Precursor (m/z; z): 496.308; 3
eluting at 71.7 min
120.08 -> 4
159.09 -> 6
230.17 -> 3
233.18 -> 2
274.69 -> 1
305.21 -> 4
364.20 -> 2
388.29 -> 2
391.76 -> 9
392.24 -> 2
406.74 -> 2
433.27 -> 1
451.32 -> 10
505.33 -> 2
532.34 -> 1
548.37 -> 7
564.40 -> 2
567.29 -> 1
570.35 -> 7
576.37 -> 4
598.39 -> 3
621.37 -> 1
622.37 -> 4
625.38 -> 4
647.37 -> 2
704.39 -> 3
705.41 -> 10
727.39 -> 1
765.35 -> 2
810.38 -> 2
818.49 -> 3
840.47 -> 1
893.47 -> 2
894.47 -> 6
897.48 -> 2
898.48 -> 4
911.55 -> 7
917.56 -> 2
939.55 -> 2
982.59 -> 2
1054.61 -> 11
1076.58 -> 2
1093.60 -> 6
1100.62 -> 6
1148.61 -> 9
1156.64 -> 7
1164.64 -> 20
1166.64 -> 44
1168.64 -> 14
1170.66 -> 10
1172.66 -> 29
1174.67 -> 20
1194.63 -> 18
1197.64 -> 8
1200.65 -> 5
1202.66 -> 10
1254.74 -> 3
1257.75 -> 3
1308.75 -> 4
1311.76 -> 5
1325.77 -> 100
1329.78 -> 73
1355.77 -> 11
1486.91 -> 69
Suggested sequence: (tmtpro)-SIAELVPK(tmtpro) with a sodium ion in place of a proton (+21.982 Da) (unlocalised) [0.40]
Labelled peaks: y1 451.32; y2 548.37; y2^2 274.69; y5 911.55; y6 982.59; b1 392.24; b2 505.33; b3 576.37; b4 727.39; b5 840.47; b6 939.55; parent 1486.91; cleaved tag 305.21

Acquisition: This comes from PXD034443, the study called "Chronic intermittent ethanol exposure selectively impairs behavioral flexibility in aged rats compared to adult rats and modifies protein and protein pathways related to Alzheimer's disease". Sample organism: Rattus norvegicus. Sample details: material: hippocampus; time: aged (70 weeks old at start); tmt mix: ethanol gavage and water gavage rats; fraction: 11. Protease: trypsin. Instrument of acquisition: Q Exactive HF.